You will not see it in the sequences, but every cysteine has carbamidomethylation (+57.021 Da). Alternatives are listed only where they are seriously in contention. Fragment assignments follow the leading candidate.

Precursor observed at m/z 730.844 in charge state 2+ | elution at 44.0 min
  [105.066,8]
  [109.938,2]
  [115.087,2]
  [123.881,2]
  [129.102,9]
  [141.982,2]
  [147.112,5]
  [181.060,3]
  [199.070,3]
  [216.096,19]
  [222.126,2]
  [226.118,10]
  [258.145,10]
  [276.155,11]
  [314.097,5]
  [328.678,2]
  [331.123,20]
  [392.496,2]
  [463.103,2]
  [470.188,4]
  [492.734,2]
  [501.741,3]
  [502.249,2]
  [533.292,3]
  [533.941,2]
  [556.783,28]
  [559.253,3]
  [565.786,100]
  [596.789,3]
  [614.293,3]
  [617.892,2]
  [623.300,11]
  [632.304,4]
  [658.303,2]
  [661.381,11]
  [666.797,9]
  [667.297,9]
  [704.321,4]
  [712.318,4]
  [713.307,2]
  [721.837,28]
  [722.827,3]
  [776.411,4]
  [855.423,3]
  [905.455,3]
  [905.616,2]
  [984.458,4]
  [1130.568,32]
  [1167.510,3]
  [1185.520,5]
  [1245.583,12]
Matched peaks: 147.112 -> y1, 276.155 -> y2, 533.292 -> y4, 661.381 -> y5, 776.411 -> y6, 905.455 -> y7, 1130.568 -> y9, 565.786 -> y9++, 1245.583 -> y10, 623.300 -> y10++, 216.096 -> b2, 331.123 -> b3, 1185.520 -> b10, 129.102 -> y1-H2O, 258.145 -> y2-H2O, 556.783 -> y9-H2O++, 614.293 -> y10-H2O++, 199.070 -> b2-NH3, 314.097 -> b3-NH3, 1167.510 -> b10-H2O, 721.837 -> precursor-H2O++, 226.118 -> internal-PQ, 470.188 -> internal-DPQE
Possible sequences:
  SQDPQEDKKEEK (confident)
Molecular formula: C59H97N17O26 | Neutral mass: 1459.673 Da

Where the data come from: Taxon: Homo sapiens. Experimental condition: material: glioblastoma cell line cells. These are HCD spectra.